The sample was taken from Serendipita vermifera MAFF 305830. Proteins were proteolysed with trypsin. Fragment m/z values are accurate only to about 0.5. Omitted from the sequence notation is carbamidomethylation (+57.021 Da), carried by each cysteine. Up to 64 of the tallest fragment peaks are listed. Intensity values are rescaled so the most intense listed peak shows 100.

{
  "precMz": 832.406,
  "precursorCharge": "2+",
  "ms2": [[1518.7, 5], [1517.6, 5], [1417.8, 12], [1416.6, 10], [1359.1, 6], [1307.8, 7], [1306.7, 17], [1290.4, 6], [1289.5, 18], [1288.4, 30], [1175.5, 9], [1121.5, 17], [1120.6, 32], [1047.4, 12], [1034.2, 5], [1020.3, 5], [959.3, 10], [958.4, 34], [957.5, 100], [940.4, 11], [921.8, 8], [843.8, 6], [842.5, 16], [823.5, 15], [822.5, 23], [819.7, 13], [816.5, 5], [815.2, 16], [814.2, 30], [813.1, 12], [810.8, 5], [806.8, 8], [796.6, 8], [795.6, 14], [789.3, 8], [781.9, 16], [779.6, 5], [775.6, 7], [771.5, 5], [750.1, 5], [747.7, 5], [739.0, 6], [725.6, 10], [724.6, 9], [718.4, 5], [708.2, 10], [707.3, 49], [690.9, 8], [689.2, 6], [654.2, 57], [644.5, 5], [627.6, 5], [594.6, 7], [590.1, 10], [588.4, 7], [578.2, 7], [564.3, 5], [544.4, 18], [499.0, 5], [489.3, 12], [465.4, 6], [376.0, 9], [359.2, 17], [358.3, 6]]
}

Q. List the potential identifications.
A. DLEWYDPQQIQTK
Confidence in the match: 99%

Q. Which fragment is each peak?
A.
957.5  y8
654.2  y10^2
707.3  b5
958.4  y8 M+1
1120.6  y9
544.4  b4
359.2  y3-NH3
1306.7  y10
1121.5  y9 M+1
842.5  y7
1417.8  y11-H2O
489.3  y4
1047.4  b8
940.4  y8-NH3
708.2  b5 M+1
1416.6  b11
1175.5  b9
1307.8  y10 M+1
689.2  b5-H2O
1517.6  b12
718.4  y11^2
1518.7  b12 M+1